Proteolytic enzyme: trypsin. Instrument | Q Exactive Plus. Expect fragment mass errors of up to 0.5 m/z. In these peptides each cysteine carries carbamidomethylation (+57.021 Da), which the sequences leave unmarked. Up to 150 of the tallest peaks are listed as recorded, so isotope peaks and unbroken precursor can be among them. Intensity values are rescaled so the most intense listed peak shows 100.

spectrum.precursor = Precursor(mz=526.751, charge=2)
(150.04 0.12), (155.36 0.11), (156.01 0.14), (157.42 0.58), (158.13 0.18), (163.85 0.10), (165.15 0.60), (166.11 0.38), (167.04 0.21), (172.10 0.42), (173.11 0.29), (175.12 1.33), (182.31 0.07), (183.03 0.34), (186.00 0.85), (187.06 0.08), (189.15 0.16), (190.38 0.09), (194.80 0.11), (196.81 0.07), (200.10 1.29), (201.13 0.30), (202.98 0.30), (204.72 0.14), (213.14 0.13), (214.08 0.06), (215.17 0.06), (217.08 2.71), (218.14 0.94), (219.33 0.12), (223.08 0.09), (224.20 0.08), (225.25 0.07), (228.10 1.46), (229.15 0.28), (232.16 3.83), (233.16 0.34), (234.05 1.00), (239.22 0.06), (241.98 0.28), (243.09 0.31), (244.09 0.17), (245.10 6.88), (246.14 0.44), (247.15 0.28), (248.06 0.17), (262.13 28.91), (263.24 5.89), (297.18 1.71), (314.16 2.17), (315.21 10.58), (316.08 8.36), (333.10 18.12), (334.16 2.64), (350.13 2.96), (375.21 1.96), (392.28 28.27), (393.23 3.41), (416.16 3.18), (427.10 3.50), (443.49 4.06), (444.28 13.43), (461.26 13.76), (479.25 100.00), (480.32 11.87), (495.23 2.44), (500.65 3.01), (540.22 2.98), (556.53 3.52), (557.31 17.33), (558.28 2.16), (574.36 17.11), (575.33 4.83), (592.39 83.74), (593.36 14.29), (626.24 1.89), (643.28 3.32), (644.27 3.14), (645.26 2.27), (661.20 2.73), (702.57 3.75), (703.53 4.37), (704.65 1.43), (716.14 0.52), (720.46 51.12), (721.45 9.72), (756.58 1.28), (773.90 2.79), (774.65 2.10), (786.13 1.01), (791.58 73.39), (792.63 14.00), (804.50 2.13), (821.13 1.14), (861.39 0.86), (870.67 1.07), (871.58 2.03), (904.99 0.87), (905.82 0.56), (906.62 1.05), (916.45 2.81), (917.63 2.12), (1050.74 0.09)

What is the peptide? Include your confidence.
FNAQLSCGR [secure, 99%]

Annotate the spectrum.
y2: 232.16
b2-NH3: 245.10
b2: 262.13
b3-H2O: 315.21
b3: 333.10
y3: 392.28
y3 M+1: 393.23
b4-NH3: 444.28
b4: 461.26
y4: 479.25
y4 M+1: 480.32
b5-NH3: 557.31
b5-NH3 M+1: 558.28
b5: 574.36
y5: 592.39
y5 M+1: 593.36
b6-H2O: 643.28
y6: 720.46
y6 M+1: 721.45
y7: 791.58
y7 M+1: 792.63
b7-NH3: 804.50

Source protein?
DNA topoisomerase 3 (topB, P96583), residues 182 to 190.

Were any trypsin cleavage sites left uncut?
Zero missed sites.

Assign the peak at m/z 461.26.
Peak m/z 461.26 -> b4: the first 4 residues (FNAQ), charge 1+.

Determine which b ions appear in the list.
b2, b3, b4 and b5.